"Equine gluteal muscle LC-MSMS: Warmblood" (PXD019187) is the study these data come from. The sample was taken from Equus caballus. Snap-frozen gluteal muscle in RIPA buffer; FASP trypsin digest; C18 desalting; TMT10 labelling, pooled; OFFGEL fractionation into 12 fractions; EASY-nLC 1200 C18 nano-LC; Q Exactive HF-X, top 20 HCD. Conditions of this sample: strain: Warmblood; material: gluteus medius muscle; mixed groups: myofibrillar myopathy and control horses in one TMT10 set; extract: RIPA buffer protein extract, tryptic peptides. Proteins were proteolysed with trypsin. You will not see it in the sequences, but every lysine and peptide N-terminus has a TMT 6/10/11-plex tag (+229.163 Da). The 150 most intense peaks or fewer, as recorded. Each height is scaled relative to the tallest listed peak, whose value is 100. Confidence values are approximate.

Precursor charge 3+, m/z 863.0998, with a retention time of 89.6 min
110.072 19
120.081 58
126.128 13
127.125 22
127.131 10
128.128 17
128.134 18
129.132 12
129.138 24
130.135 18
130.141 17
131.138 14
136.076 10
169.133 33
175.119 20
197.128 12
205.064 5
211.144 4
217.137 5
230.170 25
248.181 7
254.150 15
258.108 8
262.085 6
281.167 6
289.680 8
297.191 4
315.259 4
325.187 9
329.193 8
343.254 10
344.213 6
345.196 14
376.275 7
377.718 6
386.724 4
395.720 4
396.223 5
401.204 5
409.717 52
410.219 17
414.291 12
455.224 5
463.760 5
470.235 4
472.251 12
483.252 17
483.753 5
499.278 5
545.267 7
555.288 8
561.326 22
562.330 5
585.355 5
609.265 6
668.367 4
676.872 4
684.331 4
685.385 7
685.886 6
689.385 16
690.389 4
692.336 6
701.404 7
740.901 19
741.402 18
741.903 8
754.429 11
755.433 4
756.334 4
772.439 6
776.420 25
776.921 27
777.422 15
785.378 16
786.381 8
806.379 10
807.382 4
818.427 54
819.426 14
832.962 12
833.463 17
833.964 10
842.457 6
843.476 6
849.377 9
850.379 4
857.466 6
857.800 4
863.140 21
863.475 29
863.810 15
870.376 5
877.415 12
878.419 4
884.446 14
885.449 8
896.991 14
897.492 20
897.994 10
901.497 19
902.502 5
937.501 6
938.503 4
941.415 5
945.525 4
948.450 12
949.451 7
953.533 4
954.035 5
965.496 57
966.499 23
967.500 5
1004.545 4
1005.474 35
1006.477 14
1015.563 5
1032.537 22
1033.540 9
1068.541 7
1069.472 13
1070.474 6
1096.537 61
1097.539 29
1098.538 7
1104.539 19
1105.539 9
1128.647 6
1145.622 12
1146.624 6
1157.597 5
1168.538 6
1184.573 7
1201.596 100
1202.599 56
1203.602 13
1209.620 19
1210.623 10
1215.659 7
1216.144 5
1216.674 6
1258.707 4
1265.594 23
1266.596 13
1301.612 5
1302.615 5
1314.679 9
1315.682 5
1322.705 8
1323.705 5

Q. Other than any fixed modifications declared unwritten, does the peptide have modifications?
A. Reportable modification: yes; oxidation on M3 and oxidation on M20.

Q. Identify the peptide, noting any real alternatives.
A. LAM[Oxidation]QEFMILPVGAANFSEAM[Oxidation]R (confident, 99%)

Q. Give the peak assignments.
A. y1 (175.119), y5 (609.265), y6 (756.334), y7 (870.376), y8 (941.415), y10 (1069.472), y11 (1168.538), y12 (1265.594), b1 (343.254), b2 (414.291), b3 (561.326), b4 (689.385), b5 (818.427), b6 (965.496), b7 (1096.537), b8 (1209.620), b9 (1322.705), y3-CH4SO (329.193), y5-CH4SO (545.267), y6-CH4SO (692.336), y7-CH4SO (806.379), y8-CH4SO (877.415), y11-CH4SO (1104.539), y12-CH4SO (1201.596), y13-CH4SO (1314.679), y18-NH3++ (1005.474), b5-CH4SO (754.429), b6-CH4SO (901.497), b7-CH4SO (1032.537), b8-CH4SO (1145.622), b9-CH4SO (1258.707), a1 (315.259), a6 (937.501), a7 (1068.541), int PVG (254.150), int PVGA (325.187), int PVGAA (396.223), imm. F (120.081), whole tag (230.170), tag reporter (126.128), tag reporter (127.125), tag reporter (127.131), tag reporter (128.128), tag reporter (128.134), tag reporter (129.132), tag reporter (129.138), tag reporter (130.135), tag reporter (130.141), tag reporter (131.138), b3 13C (562.330), b4 13C (690.389), b5-CH4SO 13C (755.433), y7-CH4SO 13C (807.382), b5 13C (819.426), y8-CH4SO 13C (878.419), b6-CH4SO 13C (902.502), a6 13C (938.503), b6 13C (966.499), b6 13C2 (967.500), b7-CH4SO 13C (1033.540), y10 13C (1070.474), b7 13C (1097.539), b7 13C2 (1098.538), y11-CH4SO 13C (1105.539), b8-CH4SO 13C (1146.624), y12-CH4SO 13C (1202.599), y12-CH4SO 13C2 (1203.602), b8 13C (1210.623), y12 13C (1266.596), y13-CH4SO 13C (1315.682), b9 13C (1323.705)
Likely interfering peptide: LAASEAATAISHQAIQILGGM[Oxidation]GYVTEM[Oxidation]PAER (4+, m/z 862.69): y4 (472.251), b5 (701.404), b6 (772.439), b7 (843.476), y7 (849.377), y8 (948.450), b9 (1015.563), b10 (1128.647)